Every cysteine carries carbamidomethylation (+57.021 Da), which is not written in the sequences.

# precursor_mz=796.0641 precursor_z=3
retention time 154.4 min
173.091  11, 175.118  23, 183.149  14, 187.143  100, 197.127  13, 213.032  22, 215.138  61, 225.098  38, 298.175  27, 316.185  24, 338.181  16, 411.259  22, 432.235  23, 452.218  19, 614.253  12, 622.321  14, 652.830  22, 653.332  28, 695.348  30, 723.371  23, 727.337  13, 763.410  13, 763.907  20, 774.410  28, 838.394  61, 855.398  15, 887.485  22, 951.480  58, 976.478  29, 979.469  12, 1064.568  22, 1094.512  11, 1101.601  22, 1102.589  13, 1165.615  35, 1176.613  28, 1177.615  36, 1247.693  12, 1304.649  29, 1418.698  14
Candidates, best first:
- SHLM(+15.99)EIQLNGGTISDKVDWAR (99%)
Modifications: oxidation on M4 | Formula: C102H164N30O34S | Share of listed intensity explained: 34% | Bond coverage: 12 of 20 | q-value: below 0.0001
Ions assigned: 175.118 is y1, 225.098 is b2, 338.181 is b3, 432.235 is y3, 614.253 is b5, 652.830 is y12^2+, 653.332 is y12^2+ isotope, 727.337 is b6, 774.410 is y6, 855.398 is b7, 951.480 is y17^2+, 976.478 is y8, 1304.649 is y12, 1418.698 is y13

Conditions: Species: Danio rerio. TCA precipitation, PreOmics iST tryptic digestion, C18 nanoLC (180 min gradient), Q Exactive Plus DDA top10 positive mode, label-free spectral counts. The sample: material: whole brain homogenate. Digestion was done with trypsin.